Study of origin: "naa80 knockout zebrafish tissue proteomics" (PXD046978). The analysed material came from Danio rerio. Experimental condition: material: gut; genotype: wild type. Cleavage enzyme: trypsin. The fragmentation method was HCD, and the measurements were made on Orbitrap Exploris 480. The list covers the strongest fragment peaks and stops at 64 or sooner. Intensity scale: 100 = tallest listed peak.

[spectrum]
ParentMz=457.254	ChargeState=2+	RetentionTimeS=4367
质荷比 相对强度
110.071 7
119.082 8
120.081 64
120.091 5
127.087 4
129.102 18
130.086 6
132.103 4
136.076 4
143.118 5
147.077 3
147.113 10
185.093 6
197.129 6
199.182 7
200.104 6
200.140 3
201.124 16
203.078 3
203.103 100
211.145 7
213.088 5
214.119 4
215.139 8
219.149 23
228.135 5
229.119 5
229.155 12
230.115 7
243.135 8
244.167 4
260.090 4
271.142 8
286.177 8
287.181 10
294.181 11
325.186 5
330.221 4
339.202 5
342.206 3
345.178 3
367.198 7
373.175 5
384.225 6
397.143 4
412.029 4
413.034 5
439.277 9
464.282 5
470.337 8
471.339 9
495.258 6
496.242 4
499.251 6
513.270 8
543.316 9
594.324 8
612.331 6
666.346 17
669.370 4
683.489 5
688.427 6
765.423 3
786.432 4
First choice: QAAIEVVPS
Chance of being right: 0.99
Could also be: none in contention
Theoretical neutral mass: 912.4916 Da; Share of listed intensity explained: 29%; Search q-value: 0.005; Protein's organism: Danio rerio
What each peak is: [(203.10, "y2"), (271.14, "b3"), (513.27, "b5"), (594.32, "b6-H2O"), (367.20, "b4-NH3"), (384.23, "b4"), (612.33, "b6"), (185.09, "y2-H2O"), (495.26, "b5-H2O"), (200.10, "b2"), (496.24, "b5-NH3"), (342.21, "IEV internal")]